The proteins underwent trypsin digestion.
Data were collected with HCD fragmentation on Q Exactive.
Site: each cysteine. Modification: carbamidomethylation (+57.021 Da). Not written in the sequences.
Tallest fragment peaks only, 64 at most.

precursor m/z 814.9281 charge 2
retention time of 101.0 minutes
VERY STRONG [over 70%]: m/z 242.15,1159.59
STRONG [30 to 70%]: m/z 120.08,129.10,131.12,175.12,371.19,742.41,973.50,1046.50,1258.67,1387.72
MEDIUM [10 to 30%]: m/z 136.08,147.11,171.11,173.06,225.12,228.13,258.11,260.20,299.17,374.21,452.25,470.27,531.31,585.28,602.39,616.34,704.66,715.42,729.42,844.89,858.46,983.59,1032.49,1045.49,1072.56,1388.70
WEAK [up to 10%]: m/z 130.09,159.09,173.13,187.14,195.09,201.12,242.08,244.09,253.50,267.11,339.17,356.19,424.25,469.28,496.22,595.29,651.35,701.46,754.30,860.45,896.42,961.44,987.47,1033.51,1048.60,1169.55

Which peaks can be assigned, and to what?
ion	m/z
y1	175.12
b2-NH3	225.12
b2	242.15
int QE	258.11
b3	371.19
y3	374.21
b4-H2O	452.25
b4	470.27
y5	616.34
y6	729.42
y8	973.50
y9	1072.56
y10	1159.59
y11	1258.67

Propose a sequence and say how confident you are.
1. LQEVSVDEILEAQR | almost certain, 99%